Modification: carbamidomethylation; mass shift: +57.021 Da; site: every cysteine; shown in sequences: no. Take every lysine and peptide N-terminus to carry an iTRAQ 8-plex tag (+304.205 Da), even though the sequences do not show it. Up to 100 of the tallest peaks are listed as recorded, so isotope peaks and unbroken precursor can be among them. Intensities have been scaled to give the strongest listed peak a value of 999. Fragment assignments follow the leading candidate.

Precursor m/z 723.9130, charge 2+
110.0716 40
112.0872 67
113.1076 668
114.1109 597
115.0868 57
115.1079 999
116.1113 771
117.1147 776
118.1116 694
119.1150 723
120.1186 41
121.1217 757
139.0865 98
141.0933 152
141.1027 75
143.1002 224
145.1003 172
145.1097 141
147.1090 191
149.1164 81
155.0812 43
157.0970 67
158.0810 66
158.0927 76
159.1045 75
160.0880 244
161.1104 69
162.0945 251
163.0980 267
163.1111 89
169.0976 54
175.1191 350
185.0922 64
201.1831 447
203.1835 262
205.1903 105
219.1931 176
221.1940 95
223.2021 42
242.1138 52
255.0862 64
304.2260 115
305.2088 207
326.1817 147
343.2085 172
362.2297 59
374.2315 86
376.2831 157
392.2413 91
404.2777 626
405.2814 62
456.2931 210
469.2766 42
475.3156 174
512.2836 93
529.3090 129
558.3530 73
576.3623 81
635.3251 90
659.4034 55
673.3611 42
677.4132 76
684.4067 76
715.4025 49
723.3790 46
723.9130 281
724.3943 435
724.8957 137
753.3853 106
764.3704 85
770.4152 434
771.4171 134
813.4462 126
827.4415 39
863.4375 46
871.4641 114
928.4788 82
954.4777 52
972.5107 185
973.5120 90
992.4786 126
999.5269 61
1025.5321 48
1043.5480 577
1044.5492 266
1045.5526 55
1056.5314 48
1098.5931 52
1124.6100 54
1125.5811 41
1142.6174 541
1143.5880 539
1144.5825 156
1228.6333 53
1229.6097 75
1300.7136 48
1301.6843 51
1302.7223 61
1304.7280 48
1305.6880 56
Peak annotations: 175.1191 y1 +R; 529.3090 y5; 673.3611 y7 +GS; 770.4152 y8 +P; 871.4641 y9 +T; 972.5107 y10 +T; 1043.5480 y11 +A; 404.2777 b1 +V; 475.3156 b2 +A; 576.3623 b3 +T; 677.4132 b4 +T; 158.0927 y1-NH3; 512.2836 y5-NH3; 753.3853 y8-NH3; 1025.5321 y11-H2O; 558.3530 b3-H2O; 659.4034 b4-H2O; 376.2831 a1; 715.4025 precursor-NH3 2+; 723.9130 precursor 2+; 242.1138 internal PGS; 112.0872 imm. R-NH3; 113.1076 tag reporter; 114.1109 tag reporter; 115.1079 tag reporter; 116.1113 tag reporter; 117.1147 tag reporter; 118.1116 tag reporter; 119.1150 tag reporter; 120.1186 tag reporter; 121.1217 tag reporter; 405.2814 b1 M+1; 771.4171 y8 M+1; 973.5120 y10 M+1; 1044.5492 y11 M+1; 1045.5526 y11 M+2
Match: VATTPGSPSLGR
Certainty: 99%
Molecular formula: C55[13C]7H107N18[15N]O20; Calculated mass: 1445.8145 Da; Error: -2.1 ppm; Cleavages seen: 7 of 11; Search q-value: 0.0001

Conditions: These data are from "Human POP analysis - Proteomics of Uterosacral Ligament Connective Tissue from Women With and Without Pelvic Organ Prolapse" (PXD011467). The material is from Homo sapiens. Digestion of the proteins employed trypsin. The measurements were made on Q Exactive.